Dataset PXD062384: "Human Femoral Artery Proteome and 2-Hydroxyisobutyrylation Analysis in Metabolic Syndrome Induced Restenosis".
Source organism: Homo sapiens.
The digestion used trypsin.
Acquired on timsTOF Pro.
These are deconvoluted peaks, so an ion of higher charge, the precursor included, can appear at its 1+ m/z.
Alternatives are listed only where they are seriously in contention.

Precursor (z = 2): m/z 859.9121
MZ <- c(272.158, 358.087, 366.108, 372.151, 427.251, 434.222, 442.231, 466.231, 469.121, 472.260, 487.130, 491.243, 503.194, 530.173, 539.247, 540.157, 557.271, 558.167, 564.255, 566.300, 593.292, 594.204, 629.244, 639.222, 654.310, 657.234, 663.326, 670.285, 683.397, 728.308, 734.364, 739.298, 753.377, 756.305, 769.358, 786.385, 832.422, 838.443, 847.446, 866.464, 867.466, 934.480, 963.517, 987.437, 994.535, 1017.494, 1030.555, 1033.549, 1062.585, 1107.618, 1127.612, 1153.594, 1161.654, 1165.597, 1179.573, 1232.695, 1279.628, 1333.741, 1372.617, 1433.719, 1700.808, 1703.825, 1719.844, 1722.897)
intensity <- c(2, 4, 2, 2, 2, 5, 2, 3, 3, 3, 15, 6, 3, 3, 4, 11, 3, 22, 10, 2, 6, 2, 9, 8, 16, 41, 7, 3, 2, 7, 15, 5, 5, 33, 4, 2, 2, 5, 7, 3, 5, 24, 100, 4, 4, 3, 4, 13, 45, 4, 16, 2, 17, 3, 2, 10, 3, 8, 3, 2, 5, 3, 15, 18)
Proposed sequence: C[Cysteinyl]YTAVVPLVYGGETK
Estimated confidence: 85%
PTMs: cysteinylation on C1
Error: +2.4 ppm
Explained intensity: 62%
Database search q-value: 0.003
From protein: Immunoglobulin J chain (JCHAIN, P01591)
Protein positions: 131-145
Observed mass: 1717.810 Da
Stretches of unproven order: C1-Y2, G12-K15
Peak labels: 963.517 is y9+ | 1062.585 is y10+ | 657.234 is b5+ | 756.305 is b6+ | 558.167 is b4+ | 1161.654 is y11+ | 654.310 is y6+ | 487.130 is b3+ | 540.157 is b4-H2O+ | 1232.695 is y12+ | 629.244 is a5+ | 639.222 is b5-H2O+ | 1333.741 is y13+ | 728.308 is a6+ | 491.243 is y5+ | 434.222 is y4+ | 753.377 is y7+ | 358.087 is a2+ | 469.121 is b3-H2O+ | 530.173 is a4+ | 866.464 is y8+